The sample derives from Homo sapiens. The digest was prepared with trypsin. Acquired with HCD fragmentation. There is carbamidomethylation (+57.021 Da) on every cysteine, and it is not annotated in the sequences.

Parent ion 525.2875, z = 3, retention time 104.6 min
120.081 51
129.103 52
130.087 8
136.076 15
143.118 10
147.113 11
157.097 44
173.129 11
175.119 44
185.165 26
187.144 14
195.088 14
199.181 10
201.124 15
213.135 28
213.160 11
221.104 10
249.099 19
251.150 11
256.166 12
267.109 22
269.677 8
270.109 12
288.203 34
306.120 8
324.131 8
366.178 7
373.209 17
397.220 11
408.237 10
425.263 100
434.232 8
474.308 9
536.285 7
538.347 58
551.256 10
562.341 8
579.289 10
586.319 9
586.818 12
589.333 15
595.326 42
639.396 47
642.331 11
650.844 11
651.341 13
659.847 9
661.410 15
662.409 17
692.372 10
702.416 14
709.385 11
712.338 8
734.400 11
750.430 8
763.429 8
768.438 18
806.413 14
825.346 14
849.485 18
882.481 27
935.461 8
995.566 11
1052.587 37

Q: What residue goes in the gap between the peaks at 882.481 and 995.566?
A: Delta = 113.085; match: leucine or isoleucine (L/I) (residue mass 113.084).

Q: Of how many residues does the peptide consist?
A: The peptide has 13 residues.

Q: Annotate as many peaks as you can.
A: a1 at 129.103 | b1 at 157.097 | y1 at 175.119 | internal HG at 195.088 | y3++ at 213.135 | internal EH-H2O at 249.099 | internal IH at 251.150 | b2 at 256.166 | internal EH at 267.109 | y4++ at 269.677 | y2 at 288.203 | internal EHG-H2O at 306.120 | internal EHG at 324.131 | internal VEH at 366.178 | y10+++ at 397.220 | y3-NH3 at 408.237 | y3 at 425.263 | y4 at 538.347 | b5 at 579.289 | y10-H2O++ at 586.319 | y10-NH3++ at 586.818 | y10++ at 595.326 | y5 at 639.396 | y11-H2O++ at 650.844 | y11-NH3++ at 651.341 | y11++ at 659.847 | b6 at 692.372 | y12++ at 709.385 | y6-H2O at 750.430 | y6 at 768.438 | b7 at 806.413 | y7 at 882.481 | b8 at 935.461 | y8 at 995.566 | y9 at 1052.587

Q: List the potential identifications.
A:
1) (carb)-LVEHGLNETIHIR - confident